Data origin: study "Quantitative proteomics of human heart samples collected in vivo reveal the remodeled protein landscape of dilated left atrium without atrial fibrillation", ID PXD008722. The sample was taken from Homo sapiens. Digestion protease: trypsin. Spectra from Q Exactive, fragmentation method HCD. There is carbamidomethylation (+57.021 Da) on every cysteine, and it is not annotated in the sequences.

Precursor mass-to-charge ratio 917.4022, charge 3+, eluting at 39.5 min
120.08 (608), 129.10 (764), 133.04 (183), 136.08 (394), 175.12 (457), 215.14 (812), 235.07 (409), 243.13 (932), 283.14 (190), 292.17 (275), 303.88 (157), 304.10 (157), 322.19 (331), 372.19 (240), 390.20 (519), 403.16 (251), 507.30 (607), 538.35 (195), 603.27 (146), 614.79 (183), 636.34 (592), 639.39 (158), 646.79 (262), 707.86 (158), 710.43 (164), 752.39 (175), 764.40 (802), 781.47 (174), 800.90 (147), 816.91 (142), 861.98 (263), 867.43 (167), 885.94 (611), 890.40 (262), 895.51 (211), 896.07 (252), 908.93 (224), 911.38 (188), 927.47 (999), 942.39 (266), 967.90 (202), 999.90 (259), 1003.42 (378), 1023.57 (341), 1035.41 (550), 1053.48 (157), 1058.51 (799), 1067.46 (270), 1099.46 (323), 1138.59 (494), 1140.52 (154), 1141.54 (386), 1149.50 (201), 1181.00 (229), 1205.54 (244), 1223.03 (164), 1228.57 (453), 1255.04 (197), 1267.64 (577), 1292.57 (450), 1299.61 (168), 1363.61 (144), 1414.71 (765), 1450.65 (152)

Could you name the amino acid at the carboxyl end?
Arginine, i.e. R.

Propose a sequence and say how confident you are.
1. ELFYKADGESCSASM[+15.9949]MYQEGKFR [probable, 90%]
2. ELFYKADGESCSASMM[+15.9949]YQEGKFR [outside chance, 5%]
The doubt is over which residue is modified.

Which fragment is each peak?
ion	m/z
y1	175.12
y2	322.19
y4	507.30
y5	636.34
y6	764.40
y7	927.47
y8	1058.51
y9	1205.54
y9++	603.27
y10	1292.57
y10++	646.79
y11	1363.61
y12	1450.65
y16++	942.39
y17++	999.90
y18++	1035.41
y19++	1099.46
y20++	1181.00
b2	243.13
b3	390.20
b6	752.39
b7	867.43
b9	1053.48
b10	1140.52
y9-CH4SO	1141.54
y10-CH4SO	1228.57
y10-CH4SO++	614.79
y11-CH4SO	1299.61
y17-CH4SO++	967.90
y18-CH4SO++	1003.42
y19-CH4SO++	1067.46
b3-H2O	372.19
a2	215.14
prec-CH4SO+++	896.07
YK internal	292.17
Imm-F	120.08
Imm-C(cam)	133.04
Imm-Y	136.08
Apparently also in the isolation window: M[+15.9949]SSVFEDQNAATHLIR/2 at m/z 917.94, with b2 235.07, y4 538.35, y5 639.39, y6 710.43, y7 781.47, y8 895.51, y9 1023.57, y10 1138.59, y11 1267.64, y12 1414.71